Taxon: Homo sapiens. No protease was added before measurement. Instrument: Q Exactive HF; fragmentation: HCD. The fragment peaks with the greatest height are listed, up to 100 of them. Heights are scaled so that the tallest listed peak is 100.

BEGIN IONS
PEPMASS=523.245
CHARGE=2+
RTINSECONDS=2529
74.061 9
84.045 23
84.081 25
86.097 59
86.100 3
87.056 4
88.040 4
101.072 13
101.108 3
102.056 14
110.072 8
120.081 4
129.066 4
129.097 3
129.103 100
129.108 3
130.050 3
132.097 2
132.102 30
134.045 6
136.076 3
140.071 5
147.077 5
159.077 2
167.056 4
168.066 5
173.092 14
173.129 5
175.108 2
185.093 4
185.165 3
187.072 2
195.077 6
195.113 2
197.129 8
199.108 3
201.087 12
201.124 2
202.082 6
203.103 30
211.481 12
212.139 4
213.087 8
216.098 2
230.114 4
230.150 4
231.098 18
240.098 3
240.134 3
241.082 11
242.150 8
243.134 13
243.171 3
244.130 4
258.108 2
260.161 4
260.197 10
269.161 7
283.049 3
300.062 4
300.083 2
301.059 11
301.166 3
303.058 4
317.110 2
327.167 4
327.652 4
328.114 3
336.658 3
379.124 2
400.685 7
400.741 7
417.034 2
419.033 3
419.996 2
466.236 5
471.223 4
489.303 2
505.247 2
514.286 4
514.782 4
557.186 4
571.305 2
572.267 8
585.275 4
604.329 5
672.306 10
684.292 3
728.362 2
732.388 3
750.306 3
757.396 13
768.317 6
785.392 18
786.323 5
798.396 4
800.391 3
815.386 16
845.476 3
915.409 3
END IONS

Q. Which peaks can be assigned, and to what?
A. 74.06: T immonium, 84.05: a(1), 84.08: K-17 immonium, 86.10: L/I immonium, 87.06: N immonium, 88.04: D immonium, 101.07: Q immonium, 101.11: K immonium, 102.06: E immonium, 132.10: y(1), 213.09: a(2), 241.08: b(2), 242.15: y(2)-18, 243.13: y(2)-17, 260.16: y(2), 317.11: int(SND), 328.11: b(3), 489.30: y(4), 557.19: b(5), 604.33: y(5), 768.32: b(7)-18, 786.32: b(7)

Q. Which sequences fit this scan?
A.
1. (-17.03)-QESNDKTQL (prob. 0.95)

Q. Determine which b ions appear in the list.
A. b2, b3, b5 and b7.

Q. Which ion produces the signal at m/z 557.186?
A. The peak at m/z 557.186 comes from b(5), that is, the first 5 residues (QESND), charge 1+.